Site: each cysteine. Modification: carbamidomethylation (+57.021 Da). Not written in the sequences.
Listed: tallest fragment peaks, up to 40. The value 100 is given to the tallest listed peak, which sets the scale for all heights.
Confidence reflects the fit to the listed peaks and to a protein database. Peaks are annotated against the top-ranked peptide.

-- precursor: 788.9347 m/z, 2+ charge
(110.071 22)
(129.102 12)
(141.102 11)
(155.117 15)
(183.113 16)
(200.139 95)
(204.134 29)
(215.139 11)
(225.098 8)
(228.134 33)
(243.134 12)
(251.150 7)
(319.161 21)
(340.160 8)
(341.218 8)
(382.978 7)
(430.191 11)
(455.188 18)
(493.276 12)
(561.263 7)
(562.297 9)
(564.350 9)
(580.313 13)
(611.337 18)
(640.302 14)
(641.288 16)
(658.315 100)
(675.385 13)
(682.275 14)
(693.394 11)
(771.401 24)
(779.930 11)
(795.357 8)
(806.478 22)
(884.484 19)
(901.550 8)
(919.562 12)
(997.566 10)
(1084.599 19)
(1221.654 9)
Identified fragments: y2 = 204.134 | y3 = 319.161 | y5 = 561.263 | y6 = 658.315 | y7 = 771.401 | y8 = 884.484 | y9 = 997.566 | y10 = 1084.599 | y11 = 1221.654 | y11(2+) = 611.337 | b2 = 243.134 | b4 = 493.276 | b5 = 580.313 | b6 = 693.394 | b7 = 806.478 | b8 = 919.562 | y1-18 = 129.102 | y4-17 = 430.191 | y6-17 = 641.288 | b5-18 = 562.297 | b6-18 = 675.385 | b8-18 = 901.550 | a2 = 215.139 | prec-18(2+) = 779.930 | HS internal = 225.098 | IH internal = 251.150 | PNQ internal = 340.160 | PNQN(+0.98) internal = 455.188 | Imm-H = 110.071
Top candidate: EIIHSILLPNQN(+0.98)GK (fairly confident, 90%)
Calculated mass: 1575.8621 Da | Mass error: -4.6 ppm | Backbone bonds with an ion: 10 of 13 | Protein: BPI fold-containing family B member 1 (BPIFB1, Q8TDL5) | Protein positions: 428-441 | Organism: Homo sapiens | Residues the ladder does not order: E1-I2, N10-Q11, G13-K14

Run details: The sample is from Homo sapiens. How were the ions fragmented? By HCD.